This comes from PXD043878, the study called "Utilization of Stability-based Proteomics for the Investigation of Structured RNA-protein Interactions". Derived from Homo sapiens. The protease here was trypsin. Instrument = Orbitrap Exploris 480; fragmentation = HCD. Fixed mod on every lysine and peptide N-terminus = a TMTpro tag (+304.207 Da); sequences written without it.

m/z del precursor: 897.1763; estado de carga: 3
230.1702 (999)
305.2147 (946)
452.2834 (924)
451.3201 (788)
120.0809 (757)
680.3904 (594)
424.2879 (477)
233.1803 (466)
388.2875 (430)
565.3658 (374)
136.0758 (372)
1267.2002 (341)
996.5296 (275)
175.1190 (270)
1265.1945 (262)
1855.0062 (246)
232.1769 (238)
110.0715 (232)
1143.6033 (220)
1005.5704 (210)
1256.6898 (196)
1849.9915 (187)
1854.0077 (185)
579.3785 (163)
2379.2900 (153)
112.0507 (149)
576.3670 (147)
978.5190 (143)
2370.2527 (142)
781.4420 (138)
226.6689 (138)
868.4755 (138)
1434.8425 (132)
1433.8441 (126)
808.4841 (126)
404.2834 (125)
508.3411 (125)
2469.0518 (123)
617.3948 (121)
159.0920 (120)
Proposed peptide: FIDTSQFILNRLEQTQK
Probability: 0.99
Molecular formula: C109[13C]14H199N27[15N]4O35
Theoretical neutral mass: 2688.5096 Da
Mass error: -0.9 ppm
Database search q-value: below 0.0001
Source protein: Mitochondrial import inner membrane translocase subunit Tim8 A (TIMM8A, O60220)
Organism: Homo sapiens
Observed mass: 2688.507 Da
Order taken from the database: L9-E13, Q14-T15
Explained peaks:
230.1702 (999) none
305.2147 (946) cleaved tag
452.2834 (924) b1
451.3201 (788) y1
120.0809 (757) imm F
680.3904 (594) b3
424.2879 (477) a1
233.1803 (466) none
388.2875 (430) none
565.3658 (374) b2
136.0758 (372) none
1267.2002 (341) none
996.5296 (275) b6
175.1190 (270) none
1265.1945 (262) none
1855.0062 (246) none
232.1769 (238) none
110.0715 (232) none
1143.6033 (220) b7
1005.5704 (210) none
1256.6898 (196) b8
1849.9915 (187) none
1854.0077 (185) none
579.3785 (163) y2
2379.2900 (153) none
112.0507 (149) none
576.3670 (147) none
978.5190 (143) b6-H2O
2370.2527 (142) none
781.4420 (138) b4
226.6689 (138) none
868.4755 (138) b5
1434.8425 (132) y9 M+1
1433.8441 (126) y9
808.4841 (126) y4
404.2834 (125) none
508.3411 (125) none
2469.0518 (123) none
617.3948 (121) none
159.0920 (120) none